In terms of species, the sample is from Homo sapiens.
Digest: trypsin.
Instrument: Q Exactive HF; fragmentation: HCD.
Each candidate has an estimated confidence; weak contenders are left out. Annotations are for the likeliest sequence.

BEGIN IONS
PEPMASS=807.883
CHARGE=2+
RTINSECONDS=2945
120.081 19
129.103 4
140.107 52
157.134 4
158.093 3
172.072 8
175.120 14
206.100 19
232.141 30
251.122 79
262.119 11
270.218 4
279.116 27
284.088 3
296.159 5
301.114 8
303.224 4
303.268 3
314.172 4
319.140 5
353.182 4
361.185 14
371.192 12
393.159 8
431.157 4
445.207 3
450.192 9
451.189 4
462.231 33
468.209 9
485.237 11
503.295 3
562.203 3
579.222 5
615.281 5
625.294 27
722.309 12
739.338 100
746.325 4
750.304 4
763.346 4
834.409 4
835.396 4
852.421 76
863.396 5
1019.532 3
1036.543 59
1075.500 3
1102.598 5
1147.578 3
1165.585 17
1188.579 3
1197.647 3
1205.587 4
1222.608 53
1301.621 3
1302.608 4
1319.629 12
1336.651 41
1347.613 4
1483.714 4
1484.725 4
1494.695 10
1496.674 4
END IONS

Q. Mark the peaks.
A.
mz,ion
175.120,y1+ +R
232.141,y2+ +G
361.185,y3+ +E
462.231,y4+ +T
625.294,y5+ +Y
739.338,y6+ +N
852.421,y7+ +I
1036.543,y8+ +K[+56.0262]
1165.585,y9+ +E
1222.608,y10+ +G
1336.651,y11+ +N
1483.714,y12+ +F
279.116,b2+ +MF
393.159,b3+ +N
579.222,b5+ +GE
763.346,b6+ +K[+56.0262]
158.093,y1-NH3+
445.207,y4-NH3+
722.309,y6-NH3+
834.409,y7-H2O+
835.396,y7-NH3+
1147.578,y9-H2O+
1205.587,y10-NH3+
1319.629,y11-NH3+
562.203,b5-NH3+
746.325,b6-NH3+
251.122,a2+
172.072,int(NG)
262.119,int(FN)
296.159,int(EK[+56.0262]-H2O)
301.114,int(NGE)
314.172,int(EK[+56.0262])
319.140,int(FNG)
353.182,int(GEK[+56.0262]-H2O)
371.192,int(GEK[+56.0262])
485.237,int(NGEK[+56.0262])
120.081,F immonium
1484.725,y12+ M+1

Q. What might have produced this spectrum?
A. MFNGEK[+56.0262]INYTEGR
Conf.: 0.90

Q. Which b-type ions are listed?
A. b2, b3, b5 and b6.